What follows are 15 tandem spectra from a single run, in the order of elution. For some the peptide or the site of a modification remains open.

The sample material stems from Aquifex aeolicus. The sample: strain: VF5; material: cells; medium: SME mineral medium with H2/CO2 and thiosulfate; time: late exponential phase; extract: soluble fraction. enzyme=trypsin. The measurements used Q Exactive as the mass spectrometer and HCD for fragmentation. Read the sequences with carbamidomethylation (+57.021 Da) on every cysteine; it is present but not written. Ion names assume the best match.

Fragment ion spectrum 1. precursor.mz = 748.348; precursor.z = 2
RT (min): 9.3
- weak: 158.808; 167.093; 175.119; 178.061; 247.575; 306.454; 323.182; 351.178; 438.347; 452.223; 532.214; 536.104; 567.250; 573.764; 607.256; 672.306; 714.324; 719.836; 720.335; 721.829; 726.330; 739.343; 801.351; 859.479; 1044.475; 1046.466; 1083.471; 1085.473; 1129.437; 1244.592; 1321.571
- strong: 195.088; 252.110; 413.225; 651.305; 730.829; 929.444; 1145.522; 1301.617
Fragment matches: y1 = 175.119, y3 = 413.225, y6 = 672.306, y7 = 801.351, y8 = 929.444, y9 = 1044.475, y10 = 1145.522, y11 = 1244.592, y12 = 1301.617, y12²⁺ = 651.305, y13²⁺ = 719.836, b2 = 195.088, b3 = 252.110, b4 = 351.178, b5 = 452.223, b6 = 567.250, b11 = 1083.471, b13 = 1321.571, a2 = 167.093, a4 = 323.182, precursor-H2O²⁺ = 739.343, y13²⁺ M+1 = 720.335
Rank 1: GHGVTDKEGSDTHR
Confidence: almost certain
Protein's organism: Aquifex aeolicus

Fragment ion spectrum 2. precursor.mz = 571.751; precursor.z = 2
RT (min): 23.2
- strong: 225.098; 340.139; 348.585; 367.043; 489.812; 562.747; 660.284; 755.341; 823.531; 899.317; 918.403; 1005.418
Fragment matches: y5 = 755.341, y6 = 918.403, y7 = 1005.418, b2 = 225.098, precursor-H2O²⁺ = 562.747
Rank 1: HSYPHCWR
Confidence: highly likely
Protein's organism: Aquifex aeolicus

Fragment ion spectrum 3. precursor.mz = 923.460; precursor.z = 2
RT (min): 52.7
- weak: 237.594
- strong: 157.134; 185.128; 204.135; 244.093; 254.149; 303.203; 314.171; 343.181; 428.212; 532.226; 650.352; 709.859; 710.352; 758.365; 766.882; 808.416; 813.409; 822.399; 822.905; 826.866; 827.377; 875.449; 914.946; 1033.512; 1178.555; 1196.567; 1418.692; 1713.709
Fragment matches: y2 = 204.135, y3 = 303.203, y6 = 650.352, y7 = 813.409, y12 = 1418.692, y12²⁺ = 709.859, y13²⁺ = 766.882, b2 = 185.128, b3 = 314.171, b4 = 428.212, b9 = 1033.512, b10 = 1196.567, y13-NH3²⁺ = 758.365, y14-H2O²⁺ = 822.399, b10-H2O = 1178.555, a2 = 157.134, precursor-NH3²⁺ = 914.946, int. EN = 244.093, y14-H2O²⁺ M+1 = 822.905
Rank 1: ALENPENHKYPSYVGK
Confidence: highly likely
Protein's organism: Aquifex aeolicus

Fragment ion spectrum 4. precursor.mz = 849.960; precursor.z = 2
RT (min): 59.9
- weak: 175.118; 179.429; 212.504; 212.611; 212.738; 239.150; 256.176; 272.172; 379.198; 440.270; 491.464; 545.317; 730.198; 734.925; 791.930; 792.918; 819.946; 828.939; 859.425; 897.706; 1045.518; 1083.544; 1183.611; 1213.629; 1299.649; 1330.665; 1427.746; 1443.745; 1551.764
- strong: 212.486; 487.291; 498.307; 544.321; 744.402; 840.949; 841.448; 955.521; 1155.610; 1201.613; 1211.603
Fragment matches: y1 = 175.118, y2 = 272.172, y5 = 544.321, y7 = 744.402, y8 = 859.425, y10 = 1045.518, y12 = 1201.613, y13 = 1330.665, y14 = 1443.745, b2 = 256.176, b4 = 498.307, b9 = 955.521, b11 = 1155.610, b13 = 1299.649, b14 = 1427.746, y4-NH3 = 440.270, y12-H2O = 1183.611, b2-NH3 = 239.150, precursor-H2O²⁺ = 840.949, precursor-NH3²⁺ = 841.448
Rank 1: VRIEGVSVDAESGKPR
Confidence: almost certain
Protein's organism: Aquifex aeolicus

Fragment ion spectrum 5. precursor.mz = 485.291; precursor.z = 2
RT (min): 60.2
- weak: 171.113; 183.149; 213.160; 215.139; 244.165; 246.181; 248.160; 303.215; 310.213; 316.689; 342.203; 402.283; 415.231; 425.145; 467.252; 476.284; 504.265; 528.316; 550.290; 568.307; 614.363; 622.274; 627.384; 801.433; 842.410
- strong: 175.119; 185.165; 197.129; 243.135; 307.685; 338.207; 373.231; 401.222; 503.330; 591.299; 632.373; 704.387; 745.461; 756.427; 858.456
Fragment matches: y1 = 175.119, y2 = 303.215, y3 = 402.283, y4 = 503.330, y5 = 632.373, y5²⁺ = 316.689, y6 = 745.461, y6²⁺ = 373.231, b3 = 338.207, b4 = 467.252, b5 = 568.307, y5-H2O = 614.363, y5-H2O²⁺ = 307.685, b5-H2O = 550.290, a2 = 197.129, a3 = 310.213, precursor-H2O²⁺ = 476.284, int. IE-CO = 215.139, int. IE = 243.135
Rank 1: [Gln->pyro-Glu]-QIIETVKR
Confidence: almost certain
Protein's organism: Aquifex aeolicus
Probably co-isolated: IGPLSEEVK (2+), giving b2 = 171.113, y2 = 246.181, y4 = 504.265, y5 = 591.299, y6 = 704.387, y7 = 801.433, y8 = 858.456

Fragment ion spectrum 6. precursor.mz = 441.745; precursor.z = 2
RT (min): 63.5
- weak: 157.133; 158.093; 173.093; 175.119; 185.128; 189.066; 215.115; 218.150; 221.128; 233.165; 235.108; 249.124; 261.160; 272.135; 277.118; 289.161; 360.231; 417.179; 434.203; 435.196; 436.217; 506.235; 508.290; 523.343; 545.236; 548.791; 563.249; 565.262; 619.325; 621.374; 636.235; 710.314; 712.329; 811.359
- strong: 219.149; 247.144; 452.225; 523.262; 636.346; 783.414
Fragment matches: y1 = 175.119, y3 = 289.161, y4 = 452.225, y5 = 523.262, y6 = 636.346, y7 = 783.414, b2 = 247.144, b3 = 360.231, y1-NH3 = 158.093, y2-NH3 = 215.115, y3-NH3 = 272.135, y4-NH3 = 435.196, y5-NH3 = 506.235, y6-NH3 = 619.325, a2 = 219.149, int. IA-CO = 157.133, int. IA = 185.128, int. FI-CO = 233.165, int. AY = 235.108, int. FI = 261.160
Rank 1: VFIAYGGR
Confidence: almost certain
Protein's organism: Aquifex aeolicus

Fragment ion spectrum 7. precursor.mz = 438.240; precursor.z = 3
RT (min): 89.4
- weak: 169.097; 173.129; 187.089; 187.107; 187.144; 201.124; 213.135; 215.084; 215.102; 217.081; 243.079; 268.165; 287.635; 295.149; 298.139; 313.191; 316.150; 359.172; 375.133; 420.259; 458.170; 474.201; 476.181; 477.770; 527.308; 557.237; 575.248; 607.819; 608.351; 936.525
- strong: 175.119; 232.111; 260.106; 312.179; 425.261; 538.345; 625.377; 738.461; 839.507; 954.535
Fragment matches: y1 = 175.119, y2 = 312.179, y3 = 425.261, y3²⁺ = 213.135, y4 = 538.345, y5 = 625.377, y5²⁺ = 313.191, y6 = 738.461, y7 = 839.507, y7²⁺ = 420.259, y8 = 954.535, y8²⁺ = 477.770, y9²⁺ = 527.308, b2 = 260.106, b3 = 359.172, b4 = 474.201, b5 = 575.248, y2-NH3 = 295.149, y5-NH3 = 608.351, y8-H2O = 936.525, b5-H2O = 557.237, a2 = 232.111, int. IS-CO = 173.129, int. VD-CO = 187.107, int. IS = 201.124, int. VD = 215.102, int. DT = 217.081, int. VDT-H2O = 298.139, int. VDT = 316.150, int. CVD = 375.133, int. CVDT = 476.181
Rank 1: VCVDTISLLHR
Confidence: almost certain
Protein's organism: Aquifex aeolicus

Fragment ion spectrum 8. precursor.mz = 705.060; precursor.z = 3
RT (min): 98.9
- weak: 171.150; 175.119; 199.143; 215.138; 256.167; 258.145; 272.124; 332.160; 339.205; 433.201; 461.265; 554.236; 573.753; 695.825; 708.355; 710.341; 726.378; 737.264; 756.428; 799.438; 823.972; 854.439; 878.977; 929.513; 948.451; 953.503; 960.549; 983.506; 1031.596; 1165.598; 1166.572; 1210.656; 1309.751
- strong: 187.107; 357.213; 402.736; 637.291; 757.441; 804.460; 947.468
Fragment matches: y4 = 461.265, y7 = 804.460, y7²⁺ = 402.736, y9 = 960.549, y10 = 1031.596, y18²⁺ = 878.977, y19²⁺ = 929.513, b3 = 256.167, b4 = 357.213, b11 = 983.506, b14 = 1210.656, b4-H2O = 339.205, int. GVT = 258.145
Rank 1: VGVTPGKGGTEVAGVPVFNTVK
Confidence: highly likely
Protein's organism: Aquifex aeolicus

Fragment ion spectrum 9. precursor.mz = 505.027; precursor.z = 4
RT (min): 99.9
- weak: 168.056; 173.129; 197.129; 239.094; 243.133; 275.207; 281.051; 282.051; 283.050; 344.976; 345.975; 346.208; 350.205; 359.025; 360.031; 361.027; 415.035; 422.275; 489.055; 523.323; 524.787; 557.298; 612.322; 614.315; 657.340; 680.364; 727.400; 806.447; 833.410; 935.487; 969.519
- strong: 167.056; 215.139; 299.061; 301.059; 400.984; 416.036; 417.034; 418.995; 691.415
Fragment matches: y2 = 275.207, y3 = 422.275, y4 = 523.323, y6 = 691.415, y6²⁺ = 346.208, y7 = 806.447, y8 = 935.487, y9²⁺ = 524.787, b5 = 557.298, b6 = 614.315, b7 = 727.400, b9 = 969.519
Rank 1: LGKEEGILELEDPATFKK
Confidence: almost certain
Protein's organism: Aquifex aeolicus

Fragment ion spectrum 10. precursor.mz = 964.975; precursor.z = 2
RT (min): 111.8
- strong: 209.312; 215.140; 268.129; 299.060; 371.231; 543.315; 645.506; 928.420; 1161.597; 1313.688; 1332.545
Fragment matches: y10 = 1332.545, b3 = 371.231
Rank 1: IKELIEYDQSCEVRF
Confidence: about even

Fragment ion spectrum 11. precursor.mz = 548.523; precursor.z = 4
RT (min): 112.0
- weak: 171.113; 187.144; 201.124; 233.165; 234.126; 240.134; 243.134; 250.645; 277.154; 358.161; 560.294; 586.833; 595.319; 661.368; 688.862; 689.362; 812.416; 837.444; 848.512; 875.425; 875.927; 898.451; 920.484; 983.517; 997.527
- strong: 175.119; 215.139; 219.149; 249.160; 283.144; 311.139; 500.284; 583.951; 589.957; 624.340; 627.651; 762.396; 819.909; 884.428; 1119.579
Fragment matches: y1 = 175.119, y4 = 500.284, y4²⁺ = 250.645, y7 = 920.484, y9 = 1119.579, y9²⁺ = 560.294, y10²⁺ = 624.340, y11²⁺ = 688.862, y12²⁺ = 762.396, y13²⁺ = 819.909, y14²⁺ = 884.428, y14³⁺ = 589.957, y15³⁺ = 627.651, b2 = 311.139, y14-H2O²⁺ = 875.425, a2 = 283.144, int. IE-CO = 215.139, int. IE = 243.134, int. YI-CO = 249.160, int. YI = 277.154, int. IED = 358.161, y11²⁺ M+1 = 689.362, y14-H2O²⁺ M+1 = 875.927
Rank 1: FYIEDFEKAQEYKPIDR
Confidence: almost certain
Protein's organism: Aquifex aeolicus

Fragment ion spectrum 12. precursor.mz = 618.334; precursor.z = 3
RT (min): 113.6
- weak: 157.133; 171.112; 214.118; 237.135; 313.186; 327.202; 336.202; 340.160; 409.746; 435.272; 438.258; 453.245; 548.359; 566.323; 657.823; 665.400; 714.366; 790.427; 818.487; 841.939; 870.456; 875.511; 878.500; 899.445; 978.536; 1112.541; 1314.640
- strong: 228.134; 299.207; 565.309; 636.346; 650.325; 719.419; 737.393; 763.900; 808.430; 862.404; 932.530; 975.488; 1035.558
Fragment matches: y6 = 650.325, y8 = 862.404, y9 = 975.488, y10 = 1112.541, y12 = 1314.640, y12²⁺ = 657.823, y13²⁺ = 714.366, y14²⁺ = 763.900, y16²⁺ = 841.939, y17²⁺ = 870.456, b2 = 171.112, b3 = 228.134, b4 = 327.202, b9 = 878.500, a4 = 299.207, int. GGV = 214.118, int. GGVV = 313.186, int. TTH = 340.160, int. LTTH = 453.245
Rank 1: LGGVVLTTHLPDPTGYGR
Confidence: almost certain
Protein's organism: Aquifex aeolicus
Probably co-isolated: HVVVIGGGVGGIATAYNLR (3+), giving b2 = 237.135, b3 = 336.202, b4 = 435.272, y4 = 565.309, y5 = 636.346, b8 = 719.419, y6 = 737.393, y7 = 808.430, b9 = 818.487, b10 = 875.511, b11 = 932.530, y9 = 978.536, y10 = 1035.558

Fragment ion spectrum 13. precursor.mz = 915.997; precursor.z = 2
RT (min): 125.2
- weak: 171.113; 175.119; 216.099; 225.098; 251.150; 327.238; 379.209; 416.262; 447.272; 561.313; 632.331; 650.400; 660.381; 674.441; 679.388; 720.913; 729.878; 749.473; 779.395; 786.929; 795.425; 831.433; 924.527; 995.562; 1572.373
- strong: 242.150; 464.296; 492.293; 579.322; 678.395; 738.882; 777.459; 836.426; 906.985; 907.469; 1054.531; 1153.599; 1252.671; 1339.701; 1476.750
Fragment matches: y1 = 175.119, y4 = 416.262, y6 = 632.331, y7 = 779.395, y8 = 836.426, y9 = 907.469, y10 = 1054.531, y11 = 1153.599, y12 = 1252.671, y13 = 1339.701, y14 = 1476.750, y14²⁺ = 738.882, y15²⁺ = 795.425, b2 = 171.113, b3 = 242.150, b5 = 492.293, b6 = 579.322, b7 = 678.395, b8 = 777.459, b9 = 924.527, b10 = 995.562, y14-H2O²⁺ = 729.878, b6-H2O = 561.313, b7-H2O = 660.381, a5 = 464.296, a7 = 650.400, precursor-H2O²⁺ = 906.985, int. HS = 225.098, int. IH = 251.150, int. GAIH = 379.209
Rank 1: IGAIHSVVFAGFSEGALR
Confidence: more likely than not
Not ruled out: LGAIHSVVFAGFSEGALR - less likely

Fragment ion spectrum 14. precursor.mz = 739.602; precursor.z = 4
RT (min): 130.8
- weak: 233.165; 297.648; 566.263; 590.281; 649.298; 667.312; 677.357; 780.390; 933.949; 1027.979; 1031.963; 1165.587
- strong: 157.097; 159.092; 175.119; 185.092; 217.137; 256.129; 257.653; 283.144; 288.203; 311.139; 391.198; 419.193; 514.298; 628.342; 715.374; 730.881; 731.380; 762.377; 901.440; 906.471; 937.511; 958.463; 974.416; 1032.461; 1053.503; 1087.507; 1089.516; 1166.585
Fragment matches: y1 = 175.119, y2 = 288.203, y4 = 514.298, y4²⁺ = 257.653, y5 = 628.342, y6 = 715.374, y9 = 1089.516, y17²⁺ = 1031.963, b2 = 185.092, b3 = 256.129, b4 = 419.193, b5 = 566.263, b6 = 667.312, b7 = 780.390, b16²⁺ = 933.949, b18²⁺ = 1027.979, b6-H2O = 649.298, b7-H2O = 762.377, a2 = 157.097, a4 = 391.198, int. YF-CO = 283.144, int. YF = 311.139, Imm-W = 159.092, y17²⁺ M+1 = 1032.461
Rank 1: SPAYFTILPEMHHNEVMGWSNPELR
Confidence: almost certain
Protein's organism: Aquifex aeolicus

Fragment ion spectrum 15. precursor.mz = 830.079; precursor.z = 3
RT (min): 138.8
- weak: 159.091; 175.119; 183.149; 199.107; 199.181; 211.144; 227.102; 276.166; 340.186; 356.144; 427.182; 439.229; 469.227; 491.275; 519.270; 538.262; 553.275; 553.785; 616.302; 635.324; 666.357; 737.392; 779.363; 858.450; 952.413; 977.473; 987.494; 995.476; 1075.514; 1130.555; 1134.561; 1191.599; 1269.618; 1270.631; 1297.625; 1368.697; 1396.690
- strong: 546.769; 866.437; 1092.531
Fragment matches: y1 = 175.119, y3 = 439.229, y4 = 553.275, y5 = 666.357, y6 = 737.392, y7 = 866.437, y8 = 995.476, y9 = 1092.531, y9²⁺ = 546.769, y10 = 1191.599, b4 = 519.270, b7 = 858.450, b8 = 987.494, b9 = 1134.561, b10 = 1297.625, b11 = 1396.690, y8-H2O = 977.473, y9-NH3 = 1075.514, a4 = 491.275, a11 = 1368.697, int. PL-CO = 183.149, int. PE-CO = 199.107, int. PL = 211.144, int. PE = 227.102, int. PLE = 340.186, int. PEE = 356.144, int. PEEA = 427.182, int. PLEE = 469.227, int. PLEEFY = 779.363, Imm-W = 159.091
Rank 1: KFGWPLEEFYVPEEALNYTR
Confidence: almost certain
Protein's organism: Aquifex aeolicus